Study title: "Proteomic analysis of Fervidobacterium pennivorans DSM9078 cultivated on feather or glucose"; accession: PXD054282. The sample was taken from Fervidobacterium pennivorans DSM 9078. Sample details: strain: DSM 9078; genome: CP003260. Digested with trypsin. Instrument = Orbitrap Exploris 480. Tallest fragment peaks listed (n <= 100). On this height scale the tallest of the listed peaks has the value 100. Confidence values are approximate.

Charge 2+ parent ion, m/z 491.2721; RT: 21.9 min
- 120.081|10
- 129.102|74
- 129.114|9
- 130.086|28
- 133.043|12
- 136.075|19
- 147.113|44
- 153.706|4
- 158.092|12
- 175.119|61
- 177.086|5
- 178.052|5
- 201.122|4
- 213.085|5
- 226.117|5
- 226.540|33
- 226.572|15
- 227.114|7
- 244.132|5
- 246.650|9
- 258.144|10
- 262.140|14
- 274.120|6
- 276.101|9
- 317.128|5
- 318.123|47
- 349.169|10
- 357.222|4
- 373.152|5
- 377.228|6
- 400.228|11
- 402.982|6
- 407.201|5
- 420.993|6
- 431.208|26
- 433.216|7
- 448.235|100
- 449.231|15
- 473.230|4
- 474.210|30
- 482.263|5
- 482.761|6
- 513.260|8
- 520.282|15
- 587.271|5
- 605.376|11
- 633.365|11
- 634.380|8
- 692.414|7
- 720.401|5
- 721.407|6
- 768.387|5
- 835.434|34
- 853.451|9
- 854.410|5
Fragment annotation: y1-H2O (129.102); y1 (147.113); b7 (835.434); y1-NH3 (130.086); immonium Y (136.075); b4 (520.282); y2 (262.140); b5 (633.365); a5 (605.376); y3 (349.169); immonium R (129.114); b2-NH3 (227.114); prec-NH3^2 (482.761); b6 (720.401); y2-H2O (244.132); b3 (407.201); prec-H2O^2 (482.263)
Rank 1: SRYILSDK
ID confidence: secure, 98%
Next best: nothing close
PTMs: none | Molecular formula: C43H72N12O14 | Precursor mass error: +0.6 ppm | Source protein: Iron only hydrogenase large subunit (Ferpe_0857, H9UBS8) | Protein positions: 17-24 | Protein's organism: Fervidobacterium pennivorans | Order taken from the database: S1-Y3